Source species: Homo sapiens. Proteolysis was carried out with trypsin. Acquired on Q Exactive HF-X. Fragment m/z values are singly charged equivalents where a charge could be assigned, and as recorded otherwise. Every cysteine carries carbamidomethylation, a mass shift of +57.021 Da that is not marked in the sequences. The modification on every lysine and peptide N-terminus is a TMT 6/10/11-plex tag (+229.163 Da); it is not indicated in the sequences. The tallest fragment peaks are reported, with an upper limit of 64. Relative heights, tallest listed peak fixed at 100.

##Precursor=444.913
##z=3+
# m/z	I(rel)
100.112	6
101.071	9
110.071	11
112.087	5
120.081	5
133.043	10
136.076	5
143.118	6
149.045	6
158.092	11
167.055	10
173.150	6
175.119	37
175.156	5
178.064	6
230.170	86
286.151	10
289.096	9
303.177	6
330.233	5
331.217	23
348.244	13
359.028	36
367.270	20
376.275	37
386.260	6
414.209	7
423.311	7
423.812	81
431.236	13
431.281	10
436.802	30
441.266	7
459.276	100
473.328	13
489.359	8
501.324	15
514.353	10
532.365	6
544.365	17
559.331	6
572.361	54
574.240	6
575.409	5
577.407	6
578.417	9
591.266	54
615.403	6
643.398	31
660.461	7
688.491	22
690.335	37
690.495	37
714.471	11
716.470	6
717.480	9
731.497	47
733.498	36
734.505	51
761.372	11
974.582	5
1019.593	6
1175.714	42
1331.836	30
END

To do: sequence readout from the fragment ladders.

Since the precursor at m/z 444.913 has charge 3+, its neutral mass is 1331.717 Da.

Starting from water plus a proton (19.018), the y series reads from the C-terminus:
y1 175.119: +156.101 = R
y2 303.177: +128.058 = Q
y3 431.236: +128.059 = Q
y4 591.266: +160.030 = C(+57.02)
y5 690.335: +99.069 = V
y6 761.372: +71.037 = A
What remains between the final y ion and the whole peptide (MH+)? 571.35 = tentatively R + W, after taking off the terminal +229.16, order unknown

b ions in order from the N-terminus, measured from a proton (1.007):
b1 331.217: +330.210 = T with the terminal +229.16
b2 459.276: +128.059 = Q
b3 572.361: +113.085 = L/I
b4 643.398: +71.037 = A

TQLAVCQQR is the matched peptide, and its calculated mass is 1331.718 Da. The mass differences alone cannot distinguish L from I.

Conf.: almost certain, 99%
Fragment annotation:
b2 459.276
whole tag 230.170
y4 591.266
b3 572.361
y5 690.335
y1 175.119
b4 643.398
b1 331.217
a3 544.365
y3 431.236
y6 761.372
y1-NH3 158.092
immonium C(cam) 133.043
a2 431.281
y2-NH3 286.151
immonium Q 101.071
y3-NH3 414.209
b2-H2O 441.266
y2 303.177
y4-NH3 574.240
a4 615.403
immonium R-NH3 112.087